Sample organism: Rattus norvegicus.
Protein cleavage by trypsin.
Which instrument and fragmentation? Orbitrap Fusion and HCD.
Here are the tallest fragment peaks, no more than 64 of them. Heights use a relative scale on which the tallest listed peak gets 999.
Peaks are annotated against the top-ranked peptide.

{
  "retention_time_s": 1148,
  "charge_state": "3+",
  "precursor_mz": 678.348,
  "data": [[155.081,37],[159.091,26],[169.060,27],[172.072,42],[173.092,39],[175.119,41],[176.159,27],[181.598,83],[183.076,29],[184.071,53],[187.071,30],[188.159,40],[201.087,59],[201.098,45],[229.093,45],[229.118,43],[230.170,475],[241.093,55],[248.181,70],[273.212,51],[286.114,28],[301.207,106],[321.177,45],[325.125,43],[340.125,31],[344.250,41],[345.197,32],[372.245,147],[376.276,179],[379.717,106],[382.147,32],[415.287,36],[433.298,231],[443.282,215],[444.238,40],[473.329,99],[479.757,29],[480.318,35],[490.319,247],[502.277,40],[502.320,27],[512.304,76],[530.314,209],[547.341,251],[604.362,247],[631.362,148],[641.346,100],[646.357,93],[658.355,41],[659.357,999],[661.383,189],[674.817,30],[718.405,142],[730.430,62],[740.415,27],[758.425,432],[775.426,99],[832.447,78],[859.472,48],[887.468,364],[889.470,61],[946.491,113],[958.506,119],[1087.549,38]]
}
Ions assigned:
376.276	y1
433.298	y2
490.319	y3
547.341	y4
604.362	y5
661.383	y6
718.405	y7
775.426	y8
832.447	y9
889.470	y10
946.491	y11
301.207	b1
372.245	b2
443.282	b3
530.314	b4
659.357	b5
758.425	b6
887.468	b7
958.506	b8
1087.549	b9
512.304	b4-H2O
641.346	b5-H2O
740.415	b6-H2O
273.212	a1
344.250	a2
415.287	a3
502.320	a4
631.362	a5
730.430	a6
859.472	a7
169.060	int. EG-H2O
172.072	int. GGG
173.092	int. EA-CO
183.076	int. EA-H2O
187.071	int. EG
201.087	int. EA
229.093	int. GGGG
229.118	int. EV
230.170	intact tag
Best hit: [+229.1629]-AAASEVEAEGGGGGGGGGGK[+229.1629]
Conf.: 99%
Modifications: a TMT 6/10/11-plex tag on the N-terminus and a TMT 6/10/11-plex tag on K20; Molecular formula: C77[13C]8H139N23[15N]2O32; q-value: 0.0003; From protein: vitamin-K-epoxide reductase (warfarin-sensitive) (Vkorc1l1, A0ABK0LTA0); Protein positions: 29-48; Observed mass: 2032.022 Da